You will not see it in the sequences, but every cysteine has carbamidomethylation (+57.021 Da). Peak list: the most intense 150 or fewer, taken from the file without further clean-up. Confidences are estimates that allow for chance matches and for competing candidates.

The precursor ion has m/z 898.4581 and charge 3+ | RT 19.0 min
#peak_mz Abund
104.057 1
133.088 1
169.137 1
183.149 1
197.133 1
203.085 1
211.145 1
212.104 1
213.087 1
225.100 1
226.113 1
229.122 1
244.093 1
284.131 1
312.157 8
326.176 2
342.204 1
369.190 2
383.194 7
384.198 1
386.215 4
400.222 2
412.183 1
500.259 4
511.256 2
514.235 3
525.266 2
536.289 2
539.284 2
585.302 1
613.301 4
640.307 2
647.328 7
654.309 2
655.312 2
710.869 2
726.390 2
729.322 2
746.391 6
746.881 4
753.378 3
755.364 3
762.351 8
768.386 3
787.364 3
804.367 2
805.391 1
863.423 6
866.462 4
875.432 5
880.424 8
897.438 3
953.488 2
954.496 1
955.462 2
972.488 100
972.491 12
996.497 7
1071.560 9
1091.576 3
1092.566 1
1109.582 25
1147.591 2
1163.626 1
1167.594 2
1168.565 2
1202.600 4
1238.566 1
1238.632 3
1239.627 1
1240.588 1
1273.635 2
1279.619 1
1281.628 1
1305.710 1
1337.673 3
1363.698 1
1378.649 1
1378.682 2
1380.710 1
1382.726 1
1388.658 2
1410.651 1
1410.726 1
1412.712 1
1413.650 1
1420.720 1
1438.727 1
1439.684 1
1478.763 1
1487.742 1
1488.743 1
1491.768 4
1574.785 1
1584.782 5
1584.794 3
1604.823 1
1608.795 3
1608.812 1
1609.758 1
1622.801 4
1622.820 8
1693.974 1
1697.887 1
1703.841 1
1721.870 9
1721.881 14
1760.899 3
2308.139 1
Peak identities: 386.215 y3 | 500.259 y4 | 647.328 y5 | 762.351 y6 | 875.432 y7 | 972.491 y8 | 1071.560 y9 | 536.289 y9^2 | 1202.600 y10 | 1273.635 y11 | 1388.658 y12 | 1487.742 y13 | 1584.782 y14 | 1697.887 y15 | 655.312 b6 | 768.386 b7 | 996.497 b9 | 1109.582 b10 | 1305.710 b12 | 1420.720 b13 | 710.869 b13^2 | 1491.768 b14 | 746.391 b14^2 | 1622.801 b15 | 1721.881 b16 | 2308.139 b21 | 369.190 y3-17 | 955.462 y8-17 | 1168.565 y21-17^2 | 1091.576 b10-18 | 1604.823 b15-18 | 1703.841 b16-18 | 312.157 internal PVD | 342.204 internal IEV | 383.194 internal PVDA | 412.183 internal PDAQ | 514.235 internal PVDAM | 525.266 internal PDAQI | 613.301 internal PVDAMV | 654.309 internal PDAQIE | 384.198 internal PVDA iso1 | 1488.743 y13 iso1
Best candidate: DKPDAQIEVIPVDAMVPLDFNPNR
Certainty: confident
Modified residues: none
Calculated monoisotopic mass: 2692.3531 Da
Bonds covered: 15 of 23
Measured neutral mass: 2692.352 Da

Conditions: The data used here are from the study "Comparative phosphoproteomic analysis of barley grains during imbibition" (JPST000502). Recorded for this sample: organism: Hordeum vulgare; strain: Golden Promise; material: embryo; extract: phosphopeptide enrichment (HAMMOC, titania). The sample was digested using trypsin. Acquisition instrument: TripleTOF 5600.